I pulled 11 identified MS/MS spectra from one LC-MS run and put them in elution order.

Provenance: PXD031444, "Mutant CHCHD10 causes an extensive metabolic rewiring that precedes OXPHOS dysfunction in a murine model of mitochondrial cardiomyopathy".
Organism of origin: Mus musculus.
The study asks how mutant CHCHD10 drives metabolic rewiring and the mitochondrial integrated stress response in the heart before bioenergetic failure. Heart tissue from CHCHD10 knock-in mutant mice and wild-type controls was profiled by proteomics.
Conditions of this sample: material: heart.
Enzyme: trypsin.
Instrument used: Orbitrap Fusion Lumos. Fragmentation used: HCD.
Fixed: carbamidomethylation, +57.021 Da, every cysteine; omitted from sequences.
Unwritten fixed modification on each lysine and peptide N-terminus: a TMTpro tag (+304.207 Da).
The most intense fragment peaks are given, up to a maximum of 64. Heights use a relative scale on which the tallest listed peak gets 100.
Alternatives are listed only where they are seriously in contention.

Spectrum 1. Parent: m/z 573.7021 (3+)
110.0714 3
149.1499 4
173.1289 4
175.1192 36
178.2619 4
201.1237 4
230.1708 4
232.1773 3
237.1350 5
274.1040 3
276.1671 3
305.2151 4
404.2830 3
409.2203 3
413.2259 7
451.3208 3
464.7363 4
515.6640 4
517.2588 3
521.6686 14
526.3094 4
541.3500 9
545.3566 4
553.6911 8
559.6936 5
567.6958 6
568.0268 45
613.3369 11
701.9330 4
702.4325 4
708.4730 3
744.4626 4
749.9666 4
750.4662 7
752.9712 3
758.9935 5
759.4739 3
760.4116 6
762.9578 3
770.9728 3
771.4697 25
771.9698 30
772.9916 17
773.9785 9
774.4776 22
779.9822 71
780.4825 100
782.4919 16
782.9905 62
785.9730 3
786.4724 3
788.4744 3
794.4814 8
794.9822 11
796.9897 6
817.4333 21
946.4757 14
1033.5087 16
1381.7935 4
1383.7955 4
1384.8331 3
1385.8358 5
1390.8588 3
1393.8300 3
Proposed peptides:
1) VNRKPVIER [90%]
Chemical formula: C64[13C]14H137N19[15N]4O19
Cleavages seen: 3 of 8
Measured neutral mass: 1718.084 Da
Annotation:
175.1192 → y1
305.2151 → whole tag
404.2830 → b1
545.3566 → b4-NH3++
567.6958 → p-H2O+++
568.0268 → p-NH3+++
708.4730 → b7++
772.9916 → b8++

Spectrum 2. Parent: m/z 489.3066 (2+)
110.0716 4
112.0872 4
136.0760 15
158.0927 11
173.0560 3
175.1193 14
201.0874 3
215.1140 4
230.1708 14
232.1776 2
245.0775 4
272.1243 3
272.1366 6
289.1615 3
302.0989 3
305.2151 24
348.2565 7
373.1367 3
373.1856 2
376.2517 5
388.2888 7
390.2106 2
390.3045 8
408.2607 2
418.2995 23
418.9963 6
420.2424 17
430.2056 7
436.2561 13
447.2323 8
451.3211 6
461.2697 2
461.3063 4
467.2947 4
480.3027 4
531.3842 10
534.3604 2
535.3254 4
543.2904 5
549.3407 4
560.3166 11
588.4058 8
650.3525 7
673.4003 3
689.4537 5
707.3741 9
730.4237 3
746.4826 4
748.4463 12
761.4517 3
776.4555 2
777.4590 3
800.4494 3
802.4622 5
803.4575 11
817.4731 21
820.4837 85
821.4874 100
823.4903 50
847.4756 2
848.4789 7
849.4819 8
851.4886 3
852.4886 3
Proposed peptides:
1) LIGTGGR [99%]
Chemical formula: C36[13C]7H77N11[15N]2O12
Cleavages seen: 6 of 6
Measured neutral mass: 976.599 Da
Annotation:
112.0872 → imm. R-NH3
158.0927 → y1-NH3
175.1193 → y1
215.1140 → y2-NH3
272.1366 → y3-NH3
289.1615 → y3
305.2151 → whole tag
373.1856 → y4-NH3
390.2106 → y4
390.3045 → a1
418.2995 → b1
430.2056 → y5-NH3
447.2323 → y5
480.3027 → p-H2O++
531.3842 → b2
543.2904 → y6-NH3
560.3166 → y6
588.4058 → b3
689.4537 → b4
746.4826 → b5

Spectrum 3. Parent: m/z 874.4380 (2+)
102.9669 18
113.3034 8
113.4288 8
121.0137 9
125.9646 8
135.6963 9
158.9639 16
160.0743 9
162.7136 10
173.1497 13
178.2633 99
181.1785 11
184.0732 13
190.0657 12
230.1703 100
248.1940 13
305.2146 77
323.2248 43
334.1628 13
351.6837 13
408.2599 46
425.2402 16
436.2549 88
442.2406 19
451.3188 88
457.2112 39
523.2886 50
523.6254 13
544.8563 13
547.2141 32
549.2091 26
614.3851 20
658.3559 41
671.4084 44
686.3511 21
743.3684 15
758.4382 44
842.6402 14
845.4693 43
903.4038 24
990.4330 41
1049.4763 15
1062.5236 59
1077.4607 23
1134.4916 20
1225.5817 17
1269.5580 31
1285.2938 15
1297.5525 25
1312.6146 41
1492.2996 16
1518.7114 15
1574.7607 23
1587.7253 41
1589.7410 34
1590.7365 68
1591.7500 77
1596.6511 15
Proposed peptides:
1) MSYGCSSGYK [99%]
Chemical formula: C63[13C]14H120N14[15N]4O23S2
Cleavages seen: 9 of 9
Measured neutral mass: 1746.861 Da
Annotation:
305.2146 → whole tag
408.2599 → a1
436.2549 → b1
451.3188 → y1
523.2886 → b2
614.3851 → y2
658.3559 → a3
671.4084 → y3
686.3511 → b3
743.3684 → b4
758.4382 → y4
845.4693 → y5
903.4038 → b5
990.4330 → b6
1049.4763 → a7
1062.5236 → y7
1077.4607 → b7
1134.4916 → b8
1225.5817 → y8
1269.5580 → a9
1297.5525 → b9
1312.6146 → y9

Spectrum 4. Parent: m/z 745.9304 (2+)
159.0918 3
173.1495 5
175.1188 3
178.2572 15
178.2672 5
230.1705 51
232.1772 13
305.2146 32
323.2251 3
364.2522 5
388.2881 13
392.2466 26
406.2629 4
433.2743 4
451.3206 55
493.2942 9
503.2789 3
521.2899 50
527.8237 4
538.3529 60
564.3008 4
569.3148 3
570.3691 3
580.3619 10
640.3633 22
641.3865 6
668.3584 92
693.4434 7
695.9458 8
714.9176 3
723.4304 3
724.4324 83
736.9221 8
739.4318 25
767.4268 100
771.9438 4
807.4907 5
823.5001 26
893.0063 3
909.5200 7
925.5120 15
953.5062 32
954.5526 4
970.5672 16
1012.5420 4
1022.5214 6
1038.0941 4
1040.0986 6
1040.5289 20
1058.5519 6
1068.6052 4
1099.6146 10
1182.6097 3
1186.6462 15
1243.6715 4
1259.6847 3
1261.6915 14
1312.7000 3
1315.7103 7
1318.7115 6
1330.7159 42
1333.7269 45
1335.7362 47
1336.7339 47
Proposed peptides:
1) SEFVWSK [99%]
Chemical formula: C58[13C]14H109N11[15N]4O18
Cleavages seen: 6 of 6
Measured neutral mass: 1489.846 Da
Annotation:
159.0918 → imm. W
305.2146 → whole tag
364.2522 → a1
392.2466 → b1
451.3206 → y1
493.2942 → a2
503.2789 → b2-H2O
521.2899 → b2
538.3529 → y2
640.3633 → a3
668.3584 → b3
724.4324 → y3
736.9221 → p-H2O++
739.4318 → a4
767.4268 → b4
823.5001 → y4
925.5120 → a5
953.5062 → b5
970.5672 → y5
1012.5420 → a6
1022.5214 → b6-H2O
1040.5289 → b6
1099.6146 → y6

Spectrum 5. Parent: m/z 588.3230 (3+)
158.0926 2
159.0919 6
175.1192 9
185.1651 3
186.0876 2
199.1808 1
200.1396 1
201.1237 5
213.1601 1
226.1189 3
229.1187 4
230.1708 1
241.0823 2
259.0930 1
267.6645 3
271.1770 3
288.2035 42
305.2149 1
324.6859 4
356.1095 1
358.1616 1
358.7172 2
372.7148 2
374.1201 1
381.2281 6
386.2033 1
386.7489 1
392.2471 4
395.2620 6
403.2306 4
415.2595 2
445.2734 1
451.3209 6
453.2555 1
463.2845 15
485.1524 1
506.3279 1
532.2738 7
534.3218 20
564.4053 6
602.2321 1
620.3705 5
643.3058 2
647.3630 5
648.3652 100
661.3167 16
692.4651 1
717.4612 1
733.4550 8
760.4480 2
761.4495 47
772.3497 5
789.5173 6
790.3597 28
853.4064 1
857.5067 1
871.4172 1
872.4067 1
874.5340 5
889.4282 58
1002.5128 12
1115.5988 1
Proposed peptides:
1) SAANLIVEEEDLR [99%]
Chemical formula: C69[13C]7H128N18[15N]2O27
Cleavages seen: 12 of 12
Measured neutral mass: 1761.947 Da
Annotation:
158.0926 → y1-NH3
175.1192 → y1
185.1651 → int(IV-CO)
186.0876 → int(AN)
201.1237 → int(VE-CO)
213.1601 → int(IV)
229.1187 → int(VE)
241.0823 → int(EE-H2O)
259.0930 → int(EE)
271.1770 → y2-NH3
288.2035 → y2
305.2149 → whole tag
356.1095 → int(EED-H2O)
358.1616 → int(VEE)
374.1201 → int(EED)
386.2033 → y3-NH3
392.2471 → b1
403.2306 → y3
445.2734 → b2-H2O
463.2845 → b2
506.3279 → a3
532.2738 → y4
534.3218 → b3
620.3705 → a4
643.3058 → y5-H2O
648.3652 → b4
661.3167 → y5
733.4550 → a5
761.4495 → b5
772.3497 → y6-H2O
790.3597 → y6
857.5067 → b6-NH3
871.4172 → y7-H2O
872.4067 → y7-NH3
874.5340 → b6
889.4282 → y7
1002.5128 → y8
1115.5988 → y9

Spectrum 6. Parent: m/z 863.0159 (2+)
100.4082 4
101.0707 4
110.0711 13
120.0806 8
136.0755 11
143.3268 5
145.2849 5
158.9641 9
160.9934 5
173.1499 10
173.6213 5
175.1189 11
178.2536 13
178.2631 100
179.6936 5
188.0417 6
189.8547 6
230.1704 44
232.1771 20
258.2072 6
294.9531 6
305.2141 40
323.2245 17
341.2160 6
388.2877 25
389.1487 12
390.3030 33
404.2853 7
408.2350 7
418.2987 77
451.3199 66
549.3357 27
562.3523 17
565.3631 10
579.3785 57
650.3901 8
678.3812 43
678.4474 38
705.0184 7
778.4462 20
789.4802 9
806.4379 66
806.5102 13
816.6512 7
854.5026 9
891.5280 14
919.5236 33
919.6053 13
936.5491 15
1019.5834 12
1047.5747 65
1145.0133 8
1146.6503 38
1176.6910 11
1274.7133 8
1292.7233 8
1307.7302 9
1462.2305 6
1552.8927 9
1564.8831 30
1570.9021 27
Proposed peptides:
1) LMEQLQVQK [99%]
Chemical formula: C64[13C]14H135N15[15N]4O21S
Cleavages seen: 8 of 8
Measured neutral mass: 1724.017 Da
Annotation:
101.0707 → imm. Q
305.2141 → whole tag
341.2160 → int(LQV)
389.1487 → int(MEQ)
390.3030 → a1
418.2987 → b1
451.3199 → y1
549.3357 → b2
562.3523 → y2-NH3
579.3785 → y2
650.3901 → a3
678.3812 → b3
678.4474 → y3
778.4462 → a4
789.4802 → y4-NH3
806.4379 → b4
806.5102 → y4
854.5026 → p-NH3++
891.5280 → a5
919.5236 → b5
1019.5834 → a6
1047.5747 → b6
1146.6503 → b7
1176.6910 → y7
1274.7133 → b8
1307.7302 → y8

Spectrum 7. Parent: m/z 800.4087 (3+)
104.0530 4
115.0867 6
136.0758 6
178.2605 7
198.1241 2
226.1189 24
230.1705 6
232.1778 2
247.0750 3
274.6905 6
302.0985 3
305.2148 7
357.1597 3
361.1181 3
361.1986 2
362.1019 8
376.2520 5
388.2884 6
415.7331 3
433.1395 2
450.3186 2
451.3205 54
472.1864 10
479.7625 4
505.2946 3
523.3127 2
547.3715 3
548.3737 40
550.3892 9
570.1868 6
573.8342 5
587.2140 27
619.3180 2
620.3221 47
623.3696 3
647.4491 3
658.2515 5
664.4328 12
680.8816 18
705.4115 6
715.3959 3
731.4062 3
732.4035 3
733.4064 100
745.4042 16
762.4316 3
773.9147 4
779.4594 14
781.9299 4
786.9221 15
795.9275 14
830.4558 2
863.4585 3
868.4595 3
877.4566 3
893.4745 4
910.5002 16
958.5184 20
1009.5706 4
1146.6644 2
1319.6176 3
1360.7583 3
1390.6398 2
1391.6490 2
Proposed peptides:
1) AEDLPQMDDAVMDNVK [99%]
Chemical formula: C89[13C]14H169N21[15N]4O35S2
Cleavages seen: 13 of 15
Measured neutral mass: 2398.204 Da
Annotation:
104.0530 → imm. M
198.1241 → int(PQ-CO)
226.1189 → int(PQ)
247.0750 → int(MD)
302.0985 → int(DDA)
305.2148 → whole tag
357.1597 → int(PQM)
361.1181 → int(MDN)
362.1019 → int(MDD)
376.2520 → b1
433.1395 → int(MDDA)
451.3205 → y1
472.1864 → int(PQMD)
505.2946 → b2
550.3892 → y2
587.2140 → int(PQMDD)
620.3221 → b3
658.2515 → int(PQMDDA)
664.4328 → y3
705.4115 → a4
715.3959 → b4-H2O
733.4064 → b4
762.4316 → y4-NH3
779.4594 → y4
830.4558 → b5
893.4745 → y5-NH3
910.5002 → y5
958.5184 → b6
1009.5706 → y6
1319.6176 → b9
1390.6398 → b10
1391.6490 → b10 isotope

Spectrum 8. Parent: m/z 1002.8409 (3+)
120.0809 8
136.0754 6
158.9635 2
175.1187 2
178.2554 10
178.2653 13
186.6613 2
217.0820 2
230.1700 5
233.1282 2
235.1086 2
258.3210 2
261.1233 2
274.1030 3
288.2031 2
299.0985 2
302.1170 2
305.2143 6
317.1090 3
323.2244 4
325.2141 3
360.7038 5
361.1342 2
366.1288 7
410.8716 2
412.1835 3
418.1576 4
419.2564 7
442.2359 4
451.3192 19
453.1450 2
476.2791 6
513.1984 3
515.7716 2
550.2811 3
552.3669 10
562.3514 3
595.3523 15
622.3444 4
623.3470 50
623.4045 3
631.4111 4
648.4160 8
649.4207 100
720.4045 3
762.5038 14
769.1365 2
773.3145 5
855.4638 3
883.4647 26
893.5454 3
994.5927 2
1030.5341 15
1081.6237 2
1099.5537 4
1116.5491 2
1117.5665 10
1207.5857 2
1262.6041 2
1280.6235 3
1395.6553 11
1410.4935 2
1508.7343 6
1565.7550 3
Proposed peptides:
1) NGFPYFSYDLGSGDTSTMIPTK [99%]
Chemical formula: C124[13C]14H206N26[15N]4O42S
Cleavages seen: 18 of 21
Measured neutral mass: 3005.501 Da
Annotation:
120.0809 → imm. F
136.0754 → imm. Y
217.0820 → int(DT)
233.1282 → int(PY-CO)
235.1086 → int(FS)
261.1233 → int(PY)
274.1030 → int(GDT)
305.2143 → whole tag
317.1090 → int(GSGD)
325.2141 → y3++
361.1342 → int(SGDT)
366.1288 → int(SYD)
419.2564 → b1
451.3192 → y1
476.2791 → b2
513.1984 → int(FSYD)
552.3669 → y2
595.3523 → a3
623.3470 → b3
631.4111 → y3-H2O
649.4207 → y3
720.4045 → b4
762.5038 → y4
773.3145 → int(PYFSYD)
855.4638 → a5
883.4647 → b5
893.5454 → y5
994.5927 → y6
1030.5341 → b6
1081.6237 → y7
1099.5537 → b7-H2O
1117.5665 → b7
1280.6235 → b8
1395.6553 → b9
1508.7343 → b10
1565.7550 → b11

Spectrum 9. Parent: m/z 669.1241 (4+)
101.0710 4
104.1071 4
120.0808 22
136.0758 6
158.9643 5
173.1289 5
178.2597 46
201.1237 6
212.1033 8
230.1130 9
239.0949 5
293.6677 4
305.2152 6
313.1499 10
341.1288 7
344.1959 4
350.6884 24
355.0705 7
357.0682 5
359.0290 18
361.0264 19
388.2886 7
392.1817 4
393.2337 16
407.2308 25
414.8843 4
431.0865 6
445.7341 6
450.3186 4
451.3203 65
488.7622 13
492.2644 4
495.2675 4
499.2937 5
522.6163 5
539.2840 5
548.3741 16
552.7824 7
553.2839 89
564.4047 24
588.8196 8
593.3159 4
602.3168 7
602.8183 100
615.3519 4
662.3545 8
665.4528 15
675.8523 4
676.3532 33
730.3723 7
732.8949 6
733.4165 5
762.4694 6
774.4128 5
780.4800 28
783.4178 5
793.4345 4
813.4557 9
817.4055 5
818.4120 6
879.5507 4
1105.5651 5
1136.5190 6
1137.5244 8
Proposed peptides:
1) GHSNIYEVFLTQTVDTLK [99%]
Chemical formula: C109[13C]14H195N25[15N]4O36
Cleavages seen: 15 of 17
Measured neutral mass: 2672.467 Da
Annotation:
101.0710 → imm. Q
120.0808 → imm. F
136.0758 → imm. Y
173.1289 → int(TV-CO)
201.1237 → int(TV)
212.1033 → int(TQ-H2O)
230.1130 → int(TQ)
293.6677 → b3++
305.2152 → whole tag
350.6884 → b4++
392.1817 → int(YEV)
407.2308 → b5++
451.3203 → y1
488.7622 → b6++
499.2937 → b2
553.2839 → b7++
564.4047 → y2
602.8183 → b8++
665.4528 → y3
676.3532 → b9++
732.8949 → b10++
762.4694 → y4-H2O
774.4128 → b11-H2O++
780.4800 → y4
783.4178 → b11++
813.4557 → b5
879.5507 → y5
1105.5651 → b7

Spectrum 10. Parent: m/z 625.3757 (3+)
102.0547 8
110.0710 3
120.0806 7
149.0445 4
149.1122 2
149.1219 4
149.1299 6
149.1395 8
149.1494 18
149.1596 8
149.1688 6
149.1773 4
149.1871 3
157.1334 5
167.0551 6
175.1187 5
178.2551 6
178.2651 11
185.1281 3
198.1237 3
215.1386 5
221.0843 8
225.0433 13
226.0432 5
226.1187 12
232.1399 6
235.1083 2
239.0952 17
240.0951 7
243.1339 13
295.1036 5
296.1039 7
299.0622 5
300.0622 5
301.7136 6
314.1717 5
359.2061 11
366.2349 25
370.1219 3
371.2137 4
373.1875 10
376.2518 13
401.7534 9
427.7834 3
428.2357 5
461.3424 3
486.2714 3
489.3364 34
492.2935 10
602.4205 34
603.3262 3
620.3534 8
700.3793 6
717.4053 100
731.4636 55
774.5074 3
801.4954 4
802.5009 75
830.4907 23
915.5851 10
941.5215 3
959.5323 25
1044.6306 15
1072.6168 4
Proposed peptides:
1) AIIEAIEIPQFIGR [99%]
Chemical formula: C81[13C]7H145N19[15N]2O23
Cleavages seen: 12 of 13
Measured neutral mass: 1873.105 Da
Annotation:
102.0547 → imm. E
120.0806 → imm. F
157.1334 → int(AI-CO)
175.1187 → y1
185.1281 → int(AI)
198.1237 → int(PQ-CO)
215.1386 → int(IE-CO)
226.1187 → int(PQ)
232.1399 → y2
243.1339 → int(IE)
314.1717 → int(IEA)
359.2061 → y6++
373.1875 → int(PQF)
376.2518 → b1
461.3424 → a2
486.2714 → int(IPQF)
489.3364 → b2
492.2935 → y4
602.4205 → b3
603.3262 → y5-NH3
620.3534 → y5
700.3793 → y6-NH3
717.4053 → y6
731.4636 → b4
774.5074 → a5
802.5009 → b5
830.4907 → y7
915.5851 → b6
941.5215 → y8-H2O
959.5323 → y8
1044.6306 → b7
1072.6168 → y9

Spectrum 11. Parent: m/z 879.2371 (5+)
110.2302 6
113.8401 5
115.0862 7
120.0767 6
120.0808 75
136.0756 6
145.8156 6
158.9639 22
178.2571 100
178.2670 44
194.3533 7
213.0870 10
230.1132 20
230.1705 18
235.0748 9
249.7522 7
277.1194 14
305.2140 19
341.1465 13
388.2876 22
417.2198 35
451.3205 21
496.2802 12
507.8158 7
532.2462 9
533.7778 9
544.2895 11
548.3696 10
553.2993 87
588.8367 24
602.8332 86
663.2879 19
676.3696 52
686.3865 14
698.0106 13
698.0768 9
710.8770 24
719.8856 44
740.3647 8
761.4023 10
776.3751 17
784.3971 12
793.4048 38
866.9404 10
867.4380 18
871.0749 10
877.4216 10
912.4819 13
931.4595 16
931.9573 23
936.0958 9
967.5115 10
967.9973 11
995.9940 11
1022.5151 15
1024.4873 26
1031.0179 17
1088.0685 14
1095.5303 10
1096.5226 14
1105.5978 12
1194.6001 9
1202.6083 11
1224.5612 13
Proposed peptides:
1) RIEGGSSNVFSM[Oxidation]FEQTQIQEFKEAFTIMDQNR [90%]
Chemical formula: C179[13C]14H301N47[15N]4O61S2
Cleavages seen: 17 of 31
Measured neutral mass: 4391.149 Da
Annotation:
120.0808 → imm. F
230.1132 → int(QT)
235.0748 → int(SM[Oxidation])
277.1194 → int(FE)
305.2140 → whole tag
417.2198 → y3
496.2802 → b7++
532.2462 → y4
544.2895 → b8-H2O++
553.2993 → b8++
602.8332 → b9++
663.2879 → y5
676.3696 → b10++
710.8770 → b11-H2O++
719.8856 → b11++
776.3751 → y6
784.3971 → b12-H2O++
793.4048 → b12++
866.9404 → b13++
867.4380 → b13++ isotope
877.4216 → y7
931.4595 → b14++
931.9573 → b14++ isotope
1022.5151 → y14-NH3++
1024.4873 → y8
1031.0179 → y14++
1095.5303 → y9
1096.5226 → y24+++
1105.5978 → b8
1224.5612 → y10